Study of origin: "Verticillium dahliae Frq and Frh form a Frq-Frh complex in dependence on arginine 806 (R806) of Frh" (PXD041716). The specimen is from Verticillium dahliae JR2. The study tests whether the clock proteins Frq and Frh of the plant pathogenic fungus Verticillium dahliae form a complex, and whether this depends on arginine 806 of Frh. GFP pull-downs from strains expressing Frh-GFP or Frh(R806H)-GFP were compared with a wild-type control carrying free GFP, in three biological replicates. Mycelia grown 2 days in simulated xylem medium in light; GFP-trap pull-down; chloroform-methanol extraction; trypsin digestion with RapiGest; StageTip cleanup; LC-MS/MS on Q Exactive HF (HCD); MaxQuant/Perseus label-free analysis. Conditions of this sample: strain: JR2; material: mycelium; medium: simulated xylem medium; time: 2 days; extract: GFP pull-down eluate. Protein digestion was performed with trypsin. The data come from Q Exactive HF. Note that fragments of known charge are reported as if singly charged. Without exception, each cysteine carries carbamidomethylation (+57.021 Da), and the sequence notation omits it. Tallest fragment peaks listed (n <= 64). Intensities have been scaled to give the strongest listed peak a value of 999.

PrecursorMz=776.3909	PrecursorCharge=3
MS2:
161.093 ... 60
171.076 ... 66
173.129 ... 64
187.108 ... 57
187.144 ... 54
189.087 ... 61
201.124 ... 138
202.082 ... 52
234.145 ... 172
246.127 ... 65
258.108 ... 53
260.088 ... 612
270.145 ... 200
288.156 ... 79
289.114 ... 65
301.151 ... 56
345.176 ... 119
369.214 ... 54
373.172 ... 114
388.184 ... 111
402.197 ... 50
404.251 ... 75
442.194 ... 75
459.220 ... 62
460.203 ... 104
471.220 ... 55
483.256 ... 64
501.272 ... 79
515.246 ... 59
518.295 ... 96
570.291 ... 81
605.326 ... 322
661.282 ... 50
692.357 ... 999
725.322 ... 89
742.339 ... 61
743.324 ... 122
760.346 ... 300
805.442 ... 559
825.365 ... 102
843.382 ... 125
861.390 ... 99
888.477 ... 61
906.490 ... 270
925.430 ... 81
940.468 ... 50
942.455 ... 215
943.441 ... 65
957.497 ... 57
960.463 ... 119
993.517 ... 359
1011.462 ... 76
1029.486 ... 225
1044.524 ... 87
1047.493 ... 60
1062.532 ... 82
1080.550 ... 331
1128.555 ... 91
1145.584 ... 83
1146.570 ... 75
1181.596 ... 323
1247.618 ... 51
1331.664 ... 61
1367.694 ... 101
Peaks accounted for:
234.15: y2 +SK
404.25: y4 +VA
518.30: y5 +N
605.33: y6 +S
692.36: y7 +S
805.44: y8 +I
906.49: y9 +T
993.52: y10 +S
1080.55: y11 +S
1181.60: y12 +T
1367.69: y14 +SV
260.09: b3 +SGD
373.17: b4 +L
460.20: b5 +S
661.28: b7 +SN
760.35: b8 +V
861.39: b9 +T
960.46: b10 +V
1047.49: b11 +S
1146.57: b12 +V
1247.62: b13 +T
288.16: y3-NH3
501.27: y5-NH3
888.48: y9-H2O
1062.53: y11-H2O
442.19: b5-H2O
742.34: b8-H2O
743.32: b8-NH3
843.38: b9-H2O
942.46: b10-H2O
943.44: b10-NH3
1029.49: b11-H2O
1128.56: b12-H2O
345.18: a4
161.09: int TS-CO
171.08: int TS-H2O
173.13: int LS-CO
187.11: int VS
189.09: int TS
201.12: int LS
202.08: int SN
289.11: int SSN
301.15: int SNV
388.18: int SSNV
402.20: int LSSN
What it could be:
1. SGDLSSNVTVSVTSSTISSNVASK (99%)
Mass error: +0.4 ppm
Matched intensity: 84%
Cleavages seen: 18 of 23
Protein: Keratin, type II cytoskeletal 2 epidermal (KRT2, P35908)
Observed mass: 2326.151 Da